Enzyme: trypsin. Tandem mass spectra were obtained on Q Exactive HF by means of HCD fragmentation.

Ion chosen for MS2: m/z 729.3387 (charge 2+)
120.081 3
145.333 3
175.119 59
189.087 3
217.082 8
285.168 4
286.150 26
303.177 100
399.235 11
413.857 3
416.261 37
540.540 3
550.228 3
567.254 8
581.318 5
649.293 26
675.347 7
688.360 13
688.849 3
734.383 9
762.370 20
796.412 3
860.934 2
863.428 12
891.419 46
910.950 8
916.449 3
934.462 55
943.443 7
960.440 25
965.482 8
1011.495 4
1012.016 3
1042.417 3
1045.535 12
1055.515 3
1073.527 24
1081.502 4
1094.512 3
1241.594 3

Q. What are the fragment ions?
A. 303.18 y2; 175.12 y1; 891.42 b7; 416.26 y3; 286.15 y2-NH3; 649.29 b5; 762.37 b6; 863.43 a7; 399.24 y3-NH3; 734.38 a6; 567.25 y4; 965.48 y7; 217.08 b2; 285.17 y2-H2O; 189.09 a2; 120.08 imm(F); 1241.59 y9; 550.23 y4-NH3; 1042.42 b8

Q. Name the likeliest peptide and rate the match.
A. SEFERLEC(+47.98)LQR
Est. probability: 0.90
Competing matches: none

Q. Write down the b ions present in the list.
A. b2, b5, b6, b7 and b8.